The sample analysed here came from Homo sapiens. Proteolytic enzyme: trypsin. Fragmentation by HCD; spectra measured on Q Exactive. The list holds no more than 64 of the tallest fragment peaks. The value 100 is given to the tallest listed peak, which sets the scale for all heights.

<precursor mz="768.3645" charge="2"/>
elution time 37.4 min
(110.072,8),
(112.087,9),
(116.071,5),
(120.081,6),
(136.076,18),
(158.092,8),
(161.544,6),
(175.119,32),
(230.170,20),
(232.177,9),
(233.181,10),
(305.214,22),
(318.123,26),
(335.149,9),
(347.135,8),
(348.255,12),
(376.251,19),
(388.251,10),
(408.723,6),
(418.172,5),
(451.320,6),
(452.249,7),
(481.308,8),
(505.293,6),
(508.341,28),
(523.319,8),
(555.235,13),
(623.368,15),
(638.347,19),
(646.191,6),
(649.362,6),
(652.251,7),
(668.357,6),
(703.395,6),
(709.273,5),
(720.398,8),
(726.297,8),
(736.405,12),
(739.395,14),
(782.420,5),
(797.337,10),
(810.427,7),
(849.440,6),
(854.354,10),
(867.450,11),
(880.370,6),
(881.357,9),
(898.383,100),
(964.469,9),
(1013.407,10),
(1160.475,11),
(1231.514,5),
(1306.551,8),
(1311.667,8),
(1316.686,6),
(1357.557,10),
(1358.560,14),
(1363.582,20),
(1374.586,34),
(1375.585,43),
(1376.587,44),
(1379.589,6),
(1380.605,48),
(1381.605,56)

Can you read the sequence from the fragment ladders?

Converting the precursor at m/z 768.3645 (2+) to neutral mass gives 1534.714 Da.

The y series is read from the C-terminus and starts from water plus a proton (19.018):
y1 175.119: +156.101 = R
y2 335.149: +160.030 = C(+57.02)
y4 555.235: +220.086 = possibly G + Y (order not shown)
y6 726.297: +171.062 = possibly G + N (order not shown)
y7 797.337: +71.040 = A
y8 898.383: +101.046 = T
y9 1013.407: +115.024 = D
y10 1160.475: +147.068 = F
Mass difference, last y ion to MH+: 375.25 = A with the terminal +304.21

Start at 1.007 (a proton) and follow the b series from the N-terminus:
b1 376.251: +375.244 = A with the terminal +304.21
b2 523.319: +147.068 = F
b3 638.347: +115.028 = D
b4 739.395: +101.048 = T
b5 810.427: +71.032 = A
b6 867.450: +57.023 = G

Between the cleavages of b 867.450 and y 555.235, by the precursor mass: 114.04 = N

Result: [TMTpro]-AFDTAGN[gap 220.086]C[Carbamidomethyl]R, incomplete where a mass is shown.

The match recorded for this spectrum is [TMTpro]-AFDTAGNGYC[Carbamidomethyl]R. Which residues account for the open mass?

220.086 Da is GY, whose residues add up to 220.085.
Peptide mass: 1534.716 Da (calculated).

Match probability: 0.99
Fragment ions: 112.087 -> imm(R-NH3), 120.081 -> imm(F), 136.076 -> imm(Y), 158.092 -> y1-NH3, 175.119 -> y1, 305.214 -> cleaved tag, 318.123 -> y2-NH3, 335.149 -> y2, 348.255 -> a1, 376.251 -> b1, 523.319 -> b2, 555.235 -> y4, 638.347 -> b3, 652.251 -> y5-NH3, 709.273 -> y6-NH3, 726.297 -> y6, 739.395 -> b4, 797.337 -> y7, 810.427 -> b5, 849.440 -> b6-H2O, 867.450 -> b6, 880.370 -> y8-H2O, 881.357 -> y8-NH3, 898.383 -> y8, 964.469 -> b7-NH3, 1013.407 -> y9, 1160.475 -> y10